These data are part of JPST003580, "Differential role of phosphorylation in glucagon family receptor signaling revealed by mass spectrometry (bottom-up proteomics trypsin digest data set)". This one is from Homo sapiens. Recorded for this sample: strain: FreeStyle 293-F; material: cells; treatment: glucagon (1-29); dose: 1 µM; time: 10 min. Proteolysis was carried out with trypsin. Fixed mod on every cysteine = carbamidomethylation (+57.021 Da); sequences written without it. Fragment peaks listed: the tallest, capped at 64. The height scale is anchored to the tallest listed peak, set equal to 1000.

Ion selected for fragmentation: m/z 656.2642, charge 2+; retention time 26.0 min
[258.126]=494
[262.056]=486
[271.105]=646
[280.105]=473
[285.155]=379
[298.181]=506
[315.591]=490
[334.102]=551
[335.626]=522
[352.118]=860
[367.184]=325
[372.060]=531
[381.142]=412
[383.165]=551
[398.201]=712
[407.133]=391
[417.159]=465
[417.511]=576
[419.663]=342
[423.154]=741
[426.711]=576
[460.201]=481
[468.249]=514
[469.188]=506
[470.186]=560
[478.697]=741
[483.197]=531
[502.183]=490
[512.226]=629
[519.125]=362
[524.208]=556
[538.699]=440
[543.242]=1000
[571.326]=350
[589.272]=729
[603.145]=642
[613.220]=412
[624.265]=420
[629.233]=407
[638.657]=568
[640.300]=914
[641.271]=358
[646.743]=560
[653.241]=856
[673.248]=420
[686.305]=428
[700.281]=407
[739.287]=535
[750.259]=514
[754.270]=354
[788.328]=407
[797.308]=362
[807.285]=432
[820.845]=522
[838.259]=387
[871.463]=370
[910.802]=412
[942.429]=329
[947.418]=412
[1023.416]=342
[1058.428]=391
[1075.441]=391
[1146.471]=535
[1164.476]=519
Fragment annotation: y3 +DAM[+15.9949] = 352.12, y4 +A = 423.15, y5 +T = 524.21, y6 +E = 653.24, b7 = 788.33, b10 +TAD = 1075.44, b11 +A = 1146.47, y3-H2O = 334.10, y5-CH4SO = 460.20, y11-H2O = 1164.48, b4-H2O = 469.19, b6-H2O = 641.27, p-CH4SO++ = 624.27
Peptide candidates:
- ELEDATETADAM[+15.9949] [0.99]
Formula: C51H82N12O26S; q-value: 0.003; Protein match: Myosin-9 (MYH9, P35579); Species: Homo sapiens; Observed mass: 1310.514 Da; Order taken from the database: E1-T6